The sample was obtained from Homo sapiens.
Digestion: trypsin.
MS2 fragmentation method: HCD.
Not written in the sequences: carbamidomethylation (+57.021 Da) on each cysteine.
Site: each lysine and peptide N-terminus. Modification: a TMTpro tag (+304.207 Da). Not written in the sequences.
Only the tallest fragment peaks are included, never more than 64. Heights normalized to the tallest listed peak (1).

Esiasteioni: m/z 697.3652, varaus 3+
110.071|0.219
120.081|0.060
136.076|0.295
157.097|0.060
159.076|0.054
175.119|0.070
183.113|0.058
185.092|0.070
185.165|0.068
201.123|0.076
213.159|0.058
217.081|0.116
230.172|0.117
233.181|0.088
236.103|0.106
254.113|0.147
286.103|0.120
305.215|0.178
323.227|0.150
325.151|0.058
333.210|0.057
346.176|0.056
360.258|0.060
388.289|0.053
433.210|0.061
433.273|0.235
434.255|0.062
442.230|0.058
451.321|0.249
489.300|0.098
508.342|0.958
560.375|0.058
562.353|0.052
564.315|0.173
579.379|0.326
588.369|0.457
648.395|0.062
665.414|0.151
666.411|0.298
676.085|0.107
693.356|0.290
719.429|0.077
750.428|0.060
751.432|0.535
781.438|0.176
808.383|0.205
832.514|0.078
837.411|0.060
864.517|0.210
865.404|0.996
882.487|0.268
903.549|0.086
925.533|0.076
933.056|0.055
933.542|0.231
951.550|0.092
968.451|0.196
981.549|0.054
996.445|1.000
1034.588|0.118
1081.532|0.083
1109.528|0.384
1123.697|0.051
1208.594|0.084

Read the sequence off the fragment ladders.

Converting the precursor at m/z 697.3652 (3+) to neutral mass gives 2089.074 Da.

Starting from water plus a proton (19.018), the y series reads from the C-terminus:
y1 451.321: +432.303 = K(+304.21)
y2 508.342: +57.021 = G
y3 579.379: +71.037 = A
y4 666.411: +87.032 = S
y5 781.438: +115.027 = D
y6 882.487: +101.049 = T
y7 981.549: +99.062 = V
Delta mass, final y ion to intact peptide (MH+): 1108.53 = a stretch that the mass alone does not identify

Here is the b series, read from the N-terminus and starting from a proton (1.007):
b1 433.273: +432.266 = Q with the terminal +304.21
b2 564.315: +131.042 = M
b3 693.356: +129.041 = E
b4 808.383: +115.027 = possibly D
b5 865.404: +57.021 = G
b6 996.445: +131.041 = M
b7 1109.528: +113.083 = L/I
b8 1208.594: +99.066 = V

What the steps support is QME<gap 115.027>GMLVTDSAGK; they leave the rest open. Read L as L or I.

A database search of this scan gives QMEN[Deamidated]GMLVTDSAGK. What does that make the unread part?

115.027 Da is N[Deamidated], whose residues add up to 115.027.
Total: 2089.068 Da calculated, 2089.074 Da from the precursor.

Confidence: confident
Peak identities:
451.32: y1
508.34: y2
579.38: y3
666.41: y4
781.44: y5
882.49: y6
981.55: y7
433.27: b1
564.32: b2
693.36: b3
808.38: b4
865.40: b5
996.45: b6
1109.53: b7
1208.59: b8
562.35: y3-NH3
648.40: y4-H2O
837.41: a5
968.45: a6
1081.53: a7
159.08: int(SA)
183.11: int(VT-H2O)
185.17: int(LV-CO)
201.12: int(VT)
213.16: int(LV)
217.08: int(TD)
305.22: intact tag